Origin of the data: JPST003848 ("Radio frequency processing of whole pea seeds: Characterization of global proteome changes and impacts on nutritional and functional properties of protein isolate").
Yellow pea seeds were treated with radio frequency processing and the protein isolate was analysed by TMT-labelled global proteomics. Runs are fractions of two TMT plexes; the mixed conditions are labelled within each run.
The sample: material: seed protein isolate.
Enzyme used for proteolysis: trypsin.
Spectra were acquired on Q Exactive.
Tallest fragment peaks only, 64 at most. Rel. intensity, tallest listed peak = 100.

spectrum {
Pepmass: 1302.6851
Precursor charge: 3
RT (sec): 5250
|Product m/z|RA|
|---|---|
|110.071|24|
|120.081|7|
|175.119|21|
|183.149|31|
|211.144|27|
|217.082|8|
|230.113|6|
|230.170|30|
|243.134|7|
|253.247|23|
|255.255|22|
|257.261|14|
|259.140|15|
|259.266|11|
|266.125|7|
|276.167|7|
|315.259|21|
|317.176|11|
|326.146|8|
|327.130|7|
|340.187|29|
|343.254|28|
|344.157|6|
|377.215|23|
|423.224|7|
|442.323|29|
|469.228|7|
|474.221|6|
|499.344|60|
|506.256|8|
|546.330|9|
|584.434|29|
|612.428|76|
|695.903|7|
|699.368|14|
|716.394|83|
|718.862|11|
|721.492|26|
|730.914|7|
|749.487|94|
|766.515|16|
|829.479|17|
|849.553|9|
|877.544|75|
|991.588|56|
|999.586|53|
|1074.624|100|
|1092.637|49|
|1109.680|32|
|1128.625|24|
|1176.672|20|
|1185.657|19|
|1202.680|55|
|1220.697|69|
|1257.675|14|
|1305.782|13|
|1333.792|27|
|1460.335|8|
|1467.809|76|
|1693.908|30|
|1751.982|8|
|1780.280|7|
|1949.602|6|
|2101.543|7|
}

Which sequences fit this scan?
[TMT6plex]-IVGLHQNTQIGSTDITDTWEPLEEGLLPLETTR (almost certain)

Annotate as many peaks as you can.
110.071: imm(H), 175.119: y1+, 183.149: int PL-CO, 211.144: int PL, 217.082: int TD, 230.113: int TQ, 230.170: tag ion, 243.134: int LE, 259.140: y2-NH3+, 266.125: int HQ, 276.167: y2+, 315.259: a1+, 326.146: int QNT-H2O, 340.187: int EPL, 343.254: b1+, 344.157: int QNT, 377.215: y3+, 442.323: b2+, 469.228: int EPLE, 499.344: b3+, 506.256: y4+, 584.434: a4+, 612.428: b4+, 695.903: b11++, 699.368: y6-NH3+, 716.394: y6+, 721.492: a5+, 730.914: b12-NH3++, 749.487: b5+, 829.479: y7+, 849.553: a6+, 877.544: b6+, 991.588: b7+, 999.586: y9+, 1074.624: b8-H2O+, 1092.637: b8+, 1128.625: y10+, 1202.680: b9-H2O+, 1220.697: b9+, 1257.675: y11+, 1467.809: y13+, 1693.908: b14+

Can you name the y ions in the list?
y1, y2, y3, y4, y6, y7, y9, y10, y11 and y13.

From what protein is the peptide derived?
DNA/RNA-binding protein Alba-like domain-containing protein (KIW84_052054, A0A9D5AGX4, Pisum sativum), residues 71 to 103 (shared; other genes: 1).